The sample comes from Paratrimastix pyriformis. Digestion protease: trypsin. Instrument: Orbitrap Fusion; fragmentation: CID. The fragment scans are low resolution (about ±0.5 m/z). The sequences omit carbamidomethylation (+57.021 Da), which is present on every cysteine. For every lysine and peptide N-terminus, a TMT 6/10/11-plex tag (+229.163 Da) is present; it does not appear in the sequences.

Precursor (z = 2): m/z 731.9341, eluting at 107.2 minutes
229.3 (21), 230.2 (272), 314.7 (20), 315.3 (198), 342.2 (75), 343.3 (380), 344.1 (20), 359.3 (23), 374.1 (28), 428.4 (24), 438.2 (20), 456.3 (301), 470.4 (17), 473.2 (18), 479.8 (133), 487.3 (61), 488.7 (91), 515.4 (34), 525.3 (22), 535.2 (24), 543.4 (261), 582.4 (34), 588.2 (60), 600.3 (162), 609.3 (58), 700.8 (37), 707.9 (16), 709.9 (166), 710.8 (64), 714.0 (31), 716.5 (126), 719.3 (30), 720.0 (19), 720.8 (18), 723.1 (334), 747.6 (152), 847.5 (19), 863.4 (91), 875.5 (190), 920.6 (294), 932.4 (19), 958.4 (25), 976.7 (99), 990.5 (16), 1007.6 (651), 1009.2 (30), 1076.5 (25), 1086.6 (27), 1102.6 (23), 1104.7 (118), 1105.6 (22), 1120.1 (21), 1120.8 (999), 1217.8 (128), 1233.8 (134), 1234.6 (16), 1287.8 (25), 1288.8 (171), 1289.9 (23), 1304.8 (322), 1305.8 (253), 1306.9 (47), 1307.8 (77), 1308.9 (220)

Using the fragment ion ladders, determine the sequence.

Neutral precursor mass: 1461.854 Da, from m/z 731.9341 at charge 2+.

From a start of water plus a proton (19.018), the y ions read from the C-terminal end:
y? 359.3: +340.3 = a gap that this step does not resolve
y? 487.3: +128.0 = Q
y? 716.5: +229.2 = possibly D + N, or Q + T
y? 863.4: +146.9 = F
y? 920.6: +57.2 = G
y? 1007.6: +87.0 = S
y? 1120.8: +113.2 = L/I
Delta (MH+ - last y): 342.1 = L/I with the terminal +229.16

b ions, from the N-terminus, starting at a proton (1.007):
b1 343.3: +342.3 = L/I with the terminal +229.16
b2 456.3: +113.0 = L/I
b3 543.4: +87.1 = S
b4 600.3: +56.9 = G
b5 747.6: +147.3 = F
b6 875.5: +127.9 = Q
b7 976.7: +101.2 = T
b8 1104.7: +128.0 = Q
b9 1217.8: +113.1 = L/I
b10 1288.8: +71.0 = A
MH+ less water exceeds the last b ion by 156.1, corresponding to R

The sequence assigned to this spectrum is ILSGFQTQLAR, and its computed mass is 1461.851 Da. The steps do not tell L from I, so the letters chosen there are not shown by the ladders.

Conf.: 0.99
Labelled peaks:
  1120.8 y10
  1007.6 y9
  343.3 b1
  723.1 prec-H2O 2+
  456.3 b2
  920.6 y8
  543.4 b3
  315.3 a1
  875.5 b6
  1288.8 b10
  600.3 b4
  747.6 b5
  1217.8 b9
  716.5 y6
  1104.7 b8
  976.7 b7
  863.4 y7
  342.2 y3-NH3
  487.3 y4
  515.4 a3
  582.4 b4-H2O
  1086.6 b8-H2O
  428.4 a2
  359.3 y3
  1102.6 y10-H2O
  1289.9 b10 isotope
  1105.6 b8 isotope
  229.3 y2-NH3